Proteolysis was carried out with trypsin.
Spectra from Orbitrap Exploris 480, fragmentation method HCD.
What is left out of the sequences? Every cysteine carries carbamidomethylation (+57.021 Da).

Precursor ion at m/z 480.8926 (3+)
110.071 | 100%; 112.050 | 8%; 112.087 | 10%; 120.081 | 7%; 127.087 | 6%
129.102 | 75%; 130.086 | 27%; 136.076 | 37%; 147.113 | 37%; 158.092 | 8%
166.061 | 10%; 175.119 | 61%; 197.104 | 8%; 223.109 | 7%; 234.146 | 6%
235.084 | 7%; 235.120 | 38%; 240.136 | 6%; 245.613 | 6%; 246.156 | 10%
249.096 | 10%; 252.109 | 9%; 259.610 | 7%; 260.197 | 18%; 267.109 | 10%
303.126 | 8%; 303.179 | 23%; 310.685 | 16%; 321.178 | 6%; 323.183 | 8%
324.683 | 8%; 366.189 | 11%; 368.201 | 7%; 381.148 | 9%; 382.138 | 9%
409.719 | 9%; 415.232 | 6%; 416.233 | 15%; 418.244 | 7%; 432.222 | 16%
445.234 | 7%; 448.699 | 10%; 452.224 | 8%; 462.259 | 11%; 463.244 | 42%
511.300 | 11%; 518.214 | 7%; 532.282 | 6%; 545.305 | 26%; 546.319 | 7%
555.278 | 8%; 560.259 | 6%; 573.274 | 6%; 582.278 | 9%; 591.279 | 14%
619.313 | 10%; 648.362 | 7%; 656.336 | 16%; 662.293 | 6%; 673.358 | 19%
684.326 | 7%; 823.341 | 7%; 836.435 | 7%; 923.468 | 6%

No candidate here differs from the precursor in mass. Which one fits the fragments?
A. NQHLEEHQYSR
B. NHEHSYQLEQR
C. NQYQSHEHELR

B, peptide NHEHSYQLEQR.

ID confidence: 99%
Interpreted peaks: 110.07 = immonium H; 112.09 = immonium R-NH3; 136.08 = immonium Y; 158.09 = y1-NH3; 175.12 = y1; 235.08 = b2-NH3; 252.11 = b2; 259.61 = b4 2+; 303.13 = b5 2+; 303.18 = y2; 381.15 = b3; 409.72 = y6-H2O 2+; 432.22 = y3; 518.21 = b4; 545.31 = y4; 656.34 = y5-NH3; 673.36 = y5; 836.44 = y6; 923.47 = y7